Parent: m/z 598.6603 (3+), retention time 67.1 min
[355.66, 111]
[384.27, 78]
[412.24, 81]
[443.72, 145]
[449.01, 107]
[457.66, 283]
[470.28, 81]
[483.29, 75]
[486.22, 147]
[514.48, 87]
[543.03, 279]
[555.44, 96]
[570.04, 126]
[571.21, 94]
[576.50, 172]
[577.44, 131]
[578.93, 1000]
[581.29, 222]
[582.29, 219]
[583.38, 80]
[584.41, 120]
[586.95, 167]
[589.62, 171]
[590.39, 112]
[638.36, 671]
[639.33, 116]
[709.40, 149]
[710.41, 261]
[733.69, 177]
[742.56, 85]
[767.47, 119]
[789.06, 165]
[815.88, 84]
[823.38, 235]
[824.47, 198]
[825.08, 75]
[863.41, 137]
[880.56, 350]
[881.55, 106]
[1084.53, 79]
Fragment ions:
y_5: 581.29
y_6 +G: 638.36
y_7 +A: 709.40
y_8 +N: 823.38
y_8++: 412.24
y_9 +G: 880.56
y_10++ +F: 514.48
y_11 +G: 1084.53
y_11++: 543.03
b_4: 384.27
b_5 +V: 483.29
b_7 +VQ: 710.41
b_8 +G: 767.47
b_9++ +F: 457.66
b_10++ +G: 486.22
b_12++ +NA: 578.93
b_16++: 789.06
y_9-NH3: 863.41
b_12-H2O++: 570.04
b_7++ or y_7++: 355.66
y_6 isotope: 639.33
y_9 isotope: 881.55
Top hit: GARVVVQGFGNAGSYLAK (99%)
Modified residues: none
Elemental formula: C80H128N24O23
Error: +0.4 ppm
Matched intensity: 68%
Cleavages seen: 10 of 17
Protein: Cryptic catabolic NAD-specific glutamate dehydrogenase GudB (gudB, P50735)
Protein's organism: Bacillus subtilis
Measured neutral mass: 1792.959 Da
Stretches of unproven order: G1-V4, V6-Q7, S14-L16, A17-K18

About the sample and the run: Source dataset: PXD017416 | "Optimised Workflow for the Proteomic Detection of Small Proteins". Biological source: Bacillus subtilis subsp. subtilis str. 168. Experimental condition: strain: 168 trp+; material: cells; extract: Lys-C digest; method: LTQ Orbitrap Elite, CID. Spectra were acquired by CID fragmentation. Fragment masses are of low resolution, good to about 0.5 m/z.